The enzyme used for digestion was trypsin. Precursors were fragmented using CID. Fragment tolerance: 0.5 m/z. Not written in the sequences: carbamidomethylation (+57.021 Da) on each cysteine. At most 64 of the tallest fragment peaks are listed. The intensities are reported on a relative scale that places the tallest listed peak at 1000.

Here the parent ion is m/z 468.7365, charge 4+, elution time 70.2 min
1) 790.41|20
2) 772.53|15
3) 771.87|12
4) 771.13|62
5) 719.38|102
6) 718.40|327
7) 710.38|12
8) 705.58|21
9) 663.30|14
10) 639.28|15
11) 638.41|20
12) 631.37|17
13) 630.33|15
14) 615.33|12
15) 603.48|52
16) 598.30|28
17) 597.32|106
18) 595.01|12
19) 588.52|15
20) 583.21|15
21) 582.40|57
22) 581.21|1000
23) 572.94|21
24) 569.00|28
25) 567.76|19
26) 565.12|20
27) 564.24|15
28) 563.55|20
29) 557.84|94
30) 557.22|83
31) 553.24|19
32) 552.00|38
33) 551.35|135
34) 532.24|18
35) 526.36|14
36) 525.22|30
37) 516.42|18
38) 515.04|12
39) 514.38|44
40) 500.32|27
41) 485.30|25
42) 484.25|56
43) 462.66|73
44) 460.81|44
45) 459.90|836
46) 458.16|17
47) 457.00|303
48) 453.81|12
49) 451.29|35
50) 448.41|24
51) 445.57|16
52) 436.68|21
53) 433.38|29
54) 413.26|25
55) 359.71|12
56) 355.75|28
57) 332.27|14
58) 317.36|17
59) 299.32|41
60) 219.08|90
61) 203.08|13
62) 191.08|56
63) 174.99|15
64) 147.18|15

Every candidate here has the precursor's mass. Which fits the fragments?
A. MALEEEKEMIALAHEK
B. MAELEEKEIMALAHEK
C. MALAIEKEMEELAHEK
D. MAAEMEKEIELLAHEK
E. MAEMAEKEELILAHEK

Answer: E

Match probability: 0.99
Peaks accounted for:
m/z 299.32: y5++
m/z 413.26: y3
m/z 484.25: y4
m/z 525.22: b9++
m/z 551.35: y14-H2O+++
m/z 557.22: y14+++
m/z 581.21: y15+++
m/z 597.32: y5
m/z 598.30: y5 isotope
m/z 705.58: y12++
m/z 771.13: y13++